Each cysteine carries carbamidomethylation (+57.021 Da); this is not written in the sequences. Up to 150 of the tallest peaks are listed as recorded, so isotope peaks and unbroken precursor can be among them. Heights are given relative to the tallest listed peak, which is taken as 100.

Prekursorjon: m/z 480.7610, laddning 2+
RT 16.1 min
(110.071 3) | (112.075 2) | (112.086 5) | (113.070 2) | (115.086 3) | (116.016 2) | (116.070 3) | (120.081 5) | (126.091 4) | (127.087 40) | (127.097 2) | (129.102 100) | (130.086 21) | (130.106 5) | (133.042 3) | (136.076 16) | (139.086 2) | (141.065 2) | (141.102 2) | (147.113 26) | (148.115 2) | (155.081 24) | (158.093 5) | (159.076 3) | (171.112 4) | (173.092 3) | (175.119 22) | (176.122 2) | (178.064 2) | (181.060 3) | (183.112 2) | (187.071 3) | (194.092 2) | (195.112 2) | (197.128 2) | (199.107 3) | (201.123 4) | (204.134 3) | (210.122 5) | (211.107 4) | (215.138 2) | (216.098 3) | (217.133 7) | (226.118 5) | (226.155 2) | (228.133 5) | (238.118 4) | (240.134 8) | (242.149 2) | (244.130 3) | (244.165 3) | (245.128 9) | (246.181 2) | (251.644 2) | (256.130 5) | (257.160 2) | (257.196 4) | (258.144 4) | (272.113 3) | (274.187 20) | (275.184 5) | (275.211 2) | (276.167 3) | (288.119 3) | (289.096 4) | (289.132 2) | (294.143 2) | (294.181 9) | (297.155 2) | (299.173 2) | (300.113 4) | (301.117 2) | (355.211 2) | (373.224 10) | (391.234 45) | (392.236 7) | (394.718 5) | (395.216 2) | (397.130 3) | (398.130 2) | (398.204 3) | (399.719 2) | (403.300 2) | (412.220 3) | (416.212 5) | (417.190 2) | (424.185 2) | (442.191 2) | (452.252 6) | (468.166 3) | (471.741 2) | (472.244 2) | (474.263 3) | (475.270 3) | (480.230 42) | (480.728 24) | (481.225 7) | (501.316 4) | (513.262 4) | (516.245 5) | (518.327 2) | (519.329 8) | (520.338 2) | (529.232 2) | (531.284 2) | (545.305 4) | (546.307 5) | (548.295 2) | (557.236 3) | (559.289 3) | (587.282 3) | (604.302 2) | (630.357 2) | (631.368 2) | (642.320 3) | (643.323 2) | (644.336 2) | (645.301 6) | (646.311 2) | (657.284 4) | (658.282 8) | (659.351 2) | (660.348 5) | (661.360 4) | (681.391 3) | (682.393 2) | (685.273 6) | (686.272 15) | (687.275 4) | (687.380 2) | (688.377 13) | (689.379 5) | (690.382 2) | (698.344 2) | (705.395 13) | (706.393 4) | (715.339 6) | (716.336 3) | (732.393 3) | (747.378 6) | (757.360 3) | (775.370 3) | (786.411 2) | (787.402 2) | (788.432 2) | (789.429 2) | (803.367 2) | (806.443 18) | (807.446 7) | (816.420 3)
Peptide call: GPTGEKPFK [0.99]
Modifications: none
Elemental formula: C44H69N11O13
Calculated mass: 959.5076 Da
Precursor error: -0.2 ppm
Intensity explained: 45%
Backbone bonds with an ion: 7 of 8
Explained peaks:
m/z 120.08: imm F
m/z 127.09: a2
m/z 129.10: y1-H2O
m/z 130.09: y1-NH3
m/z 130.11: y1-H2O iso1
m/z 147.11: y1
m/z 148.12: y1 iso1
m/z 155.08: b2
m/z 228.13: a3
m/z 238.12: b3-H2O
m/z 256.13: b3
m/z 288.12: int(TGE)
m/z 294.18: y2
m/z 373.22: y3-H2O
m/z 391.23: y3
m/z 392.24: y3 iso1
m/z 394.72: y7-H2O++
m/z 395.22: y7-H2O++ iso1
m/z 412.22: int(GEKP)
m/z 416.21: int(TGEK)
m/z 424.19: b5-H2O
m/z 442.19: b5
m/z 452.25: y8++
m/z 501.32: y4-H2O
m/z 519.33: y4
m/z 630.36: y5-H2O
m/z 687.38: y6-H2O
m/z 705.40: y6
m/z 706.39: y6 iso1
m/z 788.43: y7-H2O
m/z 789.43: y7-H2O iso1
m/z 806.44: y7
m/z 807.45: y7 iso1

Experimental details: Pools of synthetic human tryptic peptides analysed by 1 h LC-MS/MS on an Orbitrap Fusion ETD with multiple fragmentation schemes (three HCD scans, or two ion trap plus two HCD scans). Sample details: run type: standard. Frag. method: HCD. These are synthetic peptides, not a digest.